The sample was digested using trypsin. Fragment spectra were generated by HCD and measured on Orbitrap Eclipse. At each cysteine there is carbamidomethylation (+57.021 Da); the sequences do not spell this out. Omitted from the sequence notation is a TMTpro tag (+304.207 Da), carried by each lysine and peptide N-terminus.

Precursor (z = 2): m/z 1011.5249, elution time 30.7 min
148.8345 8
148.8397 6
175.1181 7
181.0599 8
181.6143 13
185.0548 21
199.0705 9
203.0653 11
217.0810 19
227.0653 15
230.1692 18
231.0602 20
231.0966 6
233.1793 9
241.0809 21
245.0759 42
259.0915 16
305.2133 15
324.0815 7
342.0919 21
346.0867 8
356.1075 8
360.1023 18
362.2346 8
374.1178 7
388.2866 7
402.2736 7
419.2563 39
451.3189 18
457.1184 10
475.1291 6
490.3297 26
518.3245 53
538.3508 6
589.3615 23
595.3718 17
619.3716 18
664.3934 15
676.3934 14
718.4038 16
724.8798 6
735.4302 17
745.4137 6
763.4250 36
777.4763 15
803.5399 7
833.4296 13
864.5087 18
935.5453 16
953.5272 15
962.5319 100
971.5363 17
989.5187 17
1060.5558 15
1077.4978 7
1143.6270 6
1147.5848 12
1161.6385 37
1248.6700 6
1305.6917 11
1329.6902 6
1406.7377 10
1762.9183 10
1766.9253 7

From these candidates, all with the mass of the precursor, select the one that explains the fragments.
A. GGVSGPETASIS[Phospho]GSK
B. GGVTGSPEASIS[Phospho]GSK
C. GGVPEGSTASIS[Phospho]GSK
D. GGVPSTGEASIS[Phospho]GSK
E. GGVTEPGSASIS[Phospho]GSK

Best fit: B

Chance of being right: 99%
Assignments:
whole tag: 305.21
b1: 362.23
b2: 419.26
y1: 451.32
a3: 490.33
b3: 518.32
y2: 538.35
y3: 595.37
b4: 619.37
y4-H3PO4: 664.39
b5: 676.39
a6: 735.43
b6-H2O: 745.41
b6: 763.43
y5-H3PO4: 777.48
y6-H3PO4: 864.51
y7-H3PO4: 935.55
precursor-H3PO4++: 962.53
b8: 989.52
b9: 1060.56
b10: 1147.58
y9-H3PO4: 1161.64
y10-H3PO4: 1248.67
y11-H3PO4: 1305.69
b12-H3PO4: 1329.69
y12-H3PO4: 1406.74